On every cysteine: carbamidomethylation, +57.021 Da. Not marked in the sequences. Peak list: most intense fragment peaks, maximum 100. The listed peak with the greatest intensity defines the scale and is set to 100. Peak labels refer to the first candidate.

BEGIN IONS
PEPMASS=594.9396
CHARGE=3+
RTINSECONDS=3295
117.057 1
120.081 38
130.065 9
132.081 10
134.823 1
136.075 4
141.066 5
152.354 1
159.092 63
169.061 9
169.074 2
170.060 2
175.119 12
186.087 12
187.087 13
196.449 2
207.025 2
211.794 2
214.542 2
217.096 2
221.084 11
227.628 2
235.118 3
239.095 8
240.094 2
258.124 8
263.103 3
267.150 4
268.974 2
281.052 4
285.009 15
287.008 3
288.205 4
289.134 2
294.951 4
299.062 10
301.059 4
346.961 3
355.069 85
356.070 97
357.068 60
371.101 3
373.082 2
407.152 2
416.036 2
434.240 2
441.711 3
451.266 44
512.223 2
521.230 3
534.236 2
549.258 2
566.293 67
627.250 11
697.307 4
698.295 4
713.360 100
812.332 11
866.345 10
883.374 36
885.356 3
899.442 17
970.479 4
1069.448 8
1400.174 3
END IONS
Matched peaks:
| m/z | ion |
|---|---|
| 713.360 | y5 |
| 566.293 | y4 |
| 159.092 | imm W |
| 451.266 | y3 |
| 120.081 | imm F |
| 883.374 | b8 |
| 899.442 | y6 |
| 175.119 | y1 |
| 186.087 | b2 |
| 627.250 | PHNYD internal |
| 812.332 | b7 |
| 866.345 | b8-NH3 |
| 169.061 | b2-NH3 |
| 258.124 | AW internal |
| 1069.448 | b9 |
| 288.205 | y2 |
| 697.307 | b6 |
| 136.075 | imm Y |
| 970.479 | y7 |
| 263.103 | FD internal |
| 235.118 | PH internal |
| 441.711 | y6-NH3^2 |
| 512.223 | PHNY internal |
| 434.240 | y3-NH3 |
Match: ANPHNYDAWFDYLR via the M+1 peak
Match confidence: fairly confident
PTMs: none | Molecular formula: C83H108N22O23 | Calculated monoisotopic mass: 1780.7958 Da | Explained intensity: 54% | Bonds covered: 9 of 13 | Protein: Crooked neck-like protein 1 (CRNKL1, Q9BZJ0) | Species: Homo sapiens | Precursor neutral mass: 1781.797 Da (M+1 peak)

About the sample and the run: Origin (species): Homo sapiens. The digesting enzyme was trypsin. The fragments were produced by HCD.